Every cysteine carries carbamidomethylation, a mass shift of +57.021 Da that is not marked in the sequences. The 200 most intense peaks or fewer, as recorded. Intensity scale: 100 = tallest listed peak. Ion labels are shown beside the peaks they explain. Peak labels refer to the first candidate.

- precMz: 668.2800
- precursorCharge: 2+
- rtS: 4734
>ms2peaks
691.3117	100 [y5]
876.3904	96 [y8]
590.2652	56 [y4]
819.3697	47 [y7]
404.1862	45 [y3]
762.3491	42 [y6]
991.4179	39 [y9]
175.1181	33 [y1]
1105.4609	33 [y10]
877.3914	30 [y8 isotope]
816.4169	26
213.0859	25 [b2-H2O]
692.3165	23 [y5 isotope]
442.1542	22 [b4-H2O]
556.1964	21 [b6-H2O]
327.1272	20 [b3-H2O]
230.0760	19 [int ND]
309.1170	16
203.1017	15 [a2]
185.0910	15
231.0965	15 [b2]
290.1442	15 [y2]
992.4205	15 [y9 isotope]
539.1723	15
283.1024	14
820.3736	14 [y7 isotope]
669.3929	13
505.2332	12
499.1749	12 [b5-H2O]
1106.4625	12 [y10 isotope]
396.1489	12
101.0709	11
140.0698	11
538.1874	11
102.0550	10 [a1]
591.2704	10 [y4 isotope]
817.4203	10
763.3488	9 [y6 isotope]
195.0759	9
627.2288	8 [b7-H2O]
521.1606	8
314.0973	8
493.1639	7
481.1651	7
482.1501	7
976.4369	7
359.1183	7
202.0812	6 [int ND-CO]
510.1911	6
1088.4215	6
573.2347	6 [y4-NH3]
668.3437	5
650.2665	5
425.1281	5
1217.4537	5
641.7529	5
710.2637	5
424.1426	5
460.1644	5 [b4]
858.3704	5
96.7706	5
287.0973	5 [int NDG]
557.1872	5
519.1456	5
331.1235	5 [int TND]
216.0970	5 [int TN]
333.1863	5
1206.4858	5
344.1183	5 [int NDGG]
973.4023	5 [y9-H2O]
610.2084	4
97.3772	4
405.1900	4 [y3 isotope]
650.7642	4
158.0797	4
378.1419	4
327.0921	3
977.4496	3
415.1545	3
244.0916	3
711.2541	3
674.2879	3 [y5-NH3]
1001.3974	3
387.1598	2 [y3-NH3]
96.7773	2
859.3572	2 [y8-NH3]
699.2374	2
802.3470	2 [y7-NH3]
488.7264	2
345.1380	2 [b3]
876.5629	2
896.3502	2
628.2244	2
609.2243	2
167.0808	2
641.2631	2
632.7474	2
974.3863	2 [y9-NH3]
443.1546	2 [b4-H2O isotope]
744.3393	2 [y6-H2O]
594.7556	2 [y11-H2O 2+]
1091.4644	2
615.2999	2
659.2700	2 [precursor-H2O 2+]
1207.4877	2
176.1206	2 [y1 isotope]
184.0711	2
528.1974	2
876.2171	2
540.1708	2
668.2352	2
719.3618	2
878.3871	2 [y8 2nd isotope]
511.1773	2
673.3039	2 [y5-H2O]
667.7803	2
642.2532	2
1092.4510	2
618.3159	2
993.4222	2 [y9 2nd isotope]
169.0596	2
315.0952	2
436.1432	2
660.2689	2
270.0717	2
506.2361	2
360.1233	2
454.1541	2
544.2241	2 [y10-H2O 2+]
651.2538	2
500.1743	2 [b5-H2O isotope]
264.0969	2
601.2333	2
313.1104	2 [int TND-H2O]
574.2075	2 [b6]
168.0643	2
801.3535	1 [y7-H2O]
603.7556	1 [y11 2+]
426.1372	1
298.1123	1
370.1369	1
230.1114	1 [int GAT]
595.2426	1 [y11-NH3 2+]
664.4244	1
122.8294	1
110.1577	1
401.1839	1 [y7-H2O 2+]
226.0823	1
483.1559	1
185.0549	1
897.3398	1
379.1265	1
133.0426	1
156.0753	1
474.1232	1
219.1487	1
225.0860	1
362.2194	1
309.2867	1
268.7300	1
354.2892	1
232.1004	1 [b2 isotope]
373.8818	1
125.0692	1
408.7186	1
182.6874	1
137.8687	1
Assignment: ETNDGGATWNDR (confident)
Modified residues: none | Share of listed intensity explained: 67% | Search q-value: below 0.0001

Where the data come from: Conditions of this sample: organism: Synechococcus; treatment: cyanophage infection. Digestion protease: trypsin. Spectra from Q Exactive, fragmentation method HCD.